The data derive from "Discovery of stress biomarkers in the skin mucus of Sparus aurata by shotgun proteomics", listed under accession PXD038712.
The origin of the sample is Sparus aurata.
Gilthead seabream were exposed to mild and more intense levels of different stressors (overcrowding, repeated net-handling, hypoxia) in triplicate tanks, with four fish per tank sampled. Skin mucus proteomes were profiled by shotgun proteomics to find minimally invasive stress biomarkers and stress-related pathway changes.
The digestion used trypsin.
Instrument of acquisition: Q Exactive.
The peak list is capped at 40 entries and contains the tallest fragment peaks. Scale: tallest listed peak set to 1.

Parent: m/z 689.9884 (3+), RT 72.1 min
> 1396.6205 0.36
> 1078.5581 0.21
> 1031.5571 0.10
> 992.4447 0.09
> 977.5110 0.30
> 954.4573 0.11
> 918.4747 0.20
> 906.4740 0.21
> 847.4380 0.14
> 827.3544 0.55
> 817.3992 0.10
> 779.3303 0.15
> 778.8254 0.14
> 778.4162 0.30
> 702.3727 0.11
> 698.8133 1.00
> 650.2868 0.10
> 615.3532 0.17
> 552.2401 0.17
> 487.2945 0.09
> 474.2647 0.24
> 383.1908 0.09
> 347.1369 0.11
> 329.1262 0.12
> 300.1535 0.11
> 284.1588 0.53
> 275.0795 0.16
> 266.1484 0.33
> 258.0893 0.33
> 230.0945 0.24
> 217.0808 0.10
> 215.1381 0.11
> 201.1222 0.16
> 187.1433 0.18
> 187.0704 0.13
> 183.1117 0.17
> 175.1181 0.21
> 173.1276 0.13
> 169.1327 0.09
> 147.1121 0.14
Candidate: VTTIPC[Carbamidomethyl]PGC[Carbamidomethyl]QHDIDLGER [0.99]
PTMs: carbamidomethylation on C6 and carbamidomethylation on C9 | Error: -3.9 ppm | Share of listed intensity explained: 62% | Bond coverage: 10 of 17
Peak annotations: a2 (173.1276); y1 (175.1181); b2-H2O (183.1117); internal GE (187.0704); internal TI-CO (187.1433); b2 (201.1222); internal TI (215.1381); internal PC[Carbamidomethyl]-CO (230.0945); internal PC[Carbamidomethyl] (258.0893); b3-H2O (284.1588); internal LGE (300.1535); y4 (474.2647); y11++ (650.2868); y12++ (698.8133); y6 (702.3727); y13++ (778.8254); y13++ M+1 (779.3303); y7 (817.3992); y14++ (827.3544); y8 (954.4573); y12 (1396.6205)